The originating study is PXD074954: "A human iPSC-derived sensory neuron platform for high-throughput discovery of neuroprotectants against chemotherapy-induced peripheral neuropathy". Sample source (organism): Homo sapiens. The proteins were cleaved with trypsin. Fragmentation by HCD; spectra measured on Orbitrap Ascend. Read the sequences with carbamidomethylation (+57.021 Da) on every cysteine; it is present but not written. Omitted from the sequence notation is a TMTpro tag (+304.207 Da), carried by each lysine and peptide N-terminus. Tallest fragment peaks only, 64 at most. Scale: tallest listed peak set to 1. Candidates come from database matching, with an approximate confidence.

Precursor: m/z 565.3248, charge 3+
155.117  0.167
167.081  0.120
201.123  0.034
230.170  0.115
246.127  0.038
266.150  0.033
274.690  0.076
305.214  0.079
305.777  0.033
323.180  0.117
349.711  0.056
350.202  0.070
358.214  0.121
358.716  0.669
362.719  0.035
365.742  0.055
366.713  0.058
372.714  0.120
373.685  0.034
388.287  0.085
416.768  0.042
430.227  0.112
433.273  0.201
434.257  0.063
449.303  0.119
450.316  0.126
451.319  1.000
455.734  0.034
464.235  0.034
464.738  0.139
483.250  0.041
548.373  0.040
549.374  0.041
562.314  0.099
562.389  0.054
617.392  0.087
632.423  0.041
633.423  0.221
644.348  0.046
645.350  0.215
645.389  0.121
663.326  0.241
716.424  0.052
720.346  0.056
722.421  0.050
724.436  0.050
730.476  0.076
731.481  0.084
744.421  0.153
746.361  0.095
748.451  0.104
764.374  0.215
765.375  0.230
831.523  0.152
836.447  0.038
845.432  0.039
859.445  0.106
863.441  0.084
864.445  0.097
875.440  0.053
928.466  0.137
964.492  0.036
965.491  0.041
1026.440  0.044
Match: ENDTVTIS[Dehydrated]PK (0.90)
Modifications: dehydration on S8; Precursor error: -1.0 ppm; Bond coverage: 8 of 9; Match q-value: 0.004; From protein: Transcription factor 20 (TCF20, Q9UGU0); Position in protein: 1515-1524; Taxon: Homo sapiens; Precursor neutral mass: 1692.953 Da; Residues the ladder does not order: N2-D3
Identified fragments: y1+ = 451.32; y2+ = 548.37; y2++ = 274.69; y3+ = 617.39; y4+ = 730.48; y4++ = 365.74; y5+ = 831.52; b1+ = 434.26; b3+ = 663.33; b4+ = 764.37; b5+ = 863.44; b6+ = 964.49; b4-H2O+ = 746.36; b5-H2O+ = 845.43; intact tag = 305.21; b6+ iso1 = 965.49